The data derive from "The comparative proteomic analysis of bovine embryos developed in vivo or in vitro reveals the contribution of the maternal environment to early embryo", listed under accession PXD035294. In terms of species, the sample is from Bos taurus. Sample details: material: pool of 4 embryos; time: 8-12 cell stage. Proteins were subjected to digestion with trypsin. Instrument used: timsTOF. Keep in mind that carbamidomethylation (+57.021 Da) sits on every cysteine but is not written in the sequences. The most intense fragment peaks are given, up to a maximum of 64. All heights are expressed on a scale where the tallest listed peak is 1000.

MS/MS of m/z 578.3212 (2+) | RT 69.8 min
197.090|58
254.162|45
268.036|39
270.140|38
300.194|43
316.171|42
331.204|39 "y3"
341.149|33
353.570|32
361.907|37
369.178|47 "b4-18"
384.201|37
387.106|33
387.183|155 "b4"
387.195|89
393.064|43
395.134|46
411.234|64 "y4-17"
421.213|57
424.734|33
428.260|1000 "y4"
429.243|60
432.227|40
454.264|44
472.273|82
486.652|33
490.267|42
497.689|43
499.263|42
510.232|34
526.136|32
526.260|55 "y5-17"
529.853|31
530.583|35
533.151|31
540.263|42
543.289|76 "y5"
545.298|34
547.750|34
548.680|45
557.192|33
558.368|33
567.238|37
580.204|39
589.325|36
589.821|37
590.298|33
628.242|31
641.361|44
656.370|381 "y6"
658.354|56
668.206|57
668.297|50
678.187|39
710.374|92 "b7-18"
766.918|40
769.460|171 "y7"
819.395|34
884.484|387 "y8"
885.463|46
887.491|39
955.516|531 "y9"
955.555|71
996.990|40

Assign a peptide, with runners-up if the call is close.
SLADILDPGVR, 0.99

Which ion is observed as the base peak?
The ion observed at m/z 428.260 is y4. It represents the last 4 residues (PGVR), charge 1+.

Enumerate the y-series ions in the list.
y3, y4, y5, y6, y7, y8 and y9.

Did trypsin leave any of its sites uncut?
It has none.